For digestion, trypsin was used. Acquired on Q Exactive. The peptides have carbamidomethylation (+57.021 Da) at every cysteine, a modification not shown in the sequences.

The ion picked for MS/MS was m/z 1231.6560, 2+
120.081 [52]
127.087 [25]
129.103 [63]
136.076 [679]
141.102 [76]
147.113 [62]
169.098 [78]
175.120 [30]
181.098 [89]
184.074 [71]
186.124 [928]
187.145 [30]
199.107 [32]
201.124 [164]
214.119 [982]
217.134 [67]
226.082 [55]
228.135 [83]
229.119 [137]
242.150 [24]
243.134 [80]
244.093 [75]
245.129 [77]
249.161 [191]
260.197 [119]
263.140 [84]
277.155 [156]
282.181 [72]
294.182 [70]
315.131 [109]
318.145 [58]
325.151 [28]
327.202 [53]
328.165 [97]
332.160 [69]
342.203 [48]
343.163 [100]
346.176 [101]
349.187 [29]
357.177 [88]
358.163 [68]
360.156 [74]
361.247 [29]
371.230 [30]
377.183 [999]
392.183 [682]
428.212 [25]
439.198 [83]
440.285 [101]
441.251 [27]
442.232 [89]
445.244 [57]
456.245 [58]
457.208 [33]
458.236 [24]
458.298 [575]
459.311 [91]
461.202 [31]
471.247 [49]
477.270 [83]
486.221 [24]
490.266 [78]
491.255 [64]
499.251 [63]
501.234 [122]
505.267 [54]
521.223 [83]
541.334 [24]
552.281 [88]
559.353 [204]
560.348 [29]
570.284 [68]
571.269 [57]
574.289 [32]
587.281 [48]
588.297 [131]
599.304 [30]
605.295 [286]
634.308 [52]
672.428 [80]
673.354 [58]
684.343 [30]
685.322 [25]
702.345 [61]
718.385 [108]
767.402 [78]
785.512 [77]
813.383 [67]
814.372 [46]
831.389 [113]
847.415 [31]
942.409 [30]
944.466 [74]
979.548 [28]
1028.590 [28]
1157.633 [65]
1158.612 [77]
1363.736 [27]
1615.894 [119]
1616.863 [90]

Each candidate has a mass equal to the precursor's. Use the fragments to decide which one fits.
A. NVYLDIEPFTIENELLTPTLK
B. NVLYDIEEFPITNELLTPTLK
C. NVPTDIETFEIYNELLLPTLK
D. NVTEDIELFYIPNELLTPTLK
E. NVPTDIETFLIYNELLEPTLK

Answer: A
Matched b and y ion counts: 17 for A, 15 for B, 5 for C, 9 for D and 5 for E.

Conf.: confident
Fragment annotation:
147.113 → y1+
260.197 → y2+
361.247 → y3+
458.298 → y4+
559.353 → y5+
672.428 → y6+
785.512 → y7+
1028.590 → y9+
1157.633 → y10+
1615.894 → y14+
214.119 → b2+
377.183 → b3+
490.266 → b4+
605.295 → b5+
718.385 → b6+
847.415 → b7+
944.466 → b8+
129.103 → y1-H2O+
440.285 → y4-H2O+
541.334 → y5-H2O+
360.156 → b3-NH3+
587.281 → b5-H2O+
186.124 → a2+
349.187 → a3+
181.098 → internal-TP-H2O
199.107 → internal-TP
201.124 → internal-LD-CO
217.134 → internal-PF-CO
226.082 → internal-EN-H2O
229.119 → internal-LD
243.134 → internal-IE
244.093 → internal-EN
245.129 → internal-PF
249.161 → internal-YL-CO
263.140 → internal-VY
277.155 → internal-YL
328.165 → internal-PFT-H2O
342.203 → internal-LDI
346.176 → internal-PFT
357.177 → internal-IEN
358.163 → internal-DIE
392.183 → internal-YLD
471.247 → internal-LDIE
486.221 → internal-IENE
505.267 → internal-YLDI
702.345 → internal-PFTIEN
120.081 → F immonium
136.076 → Y immonium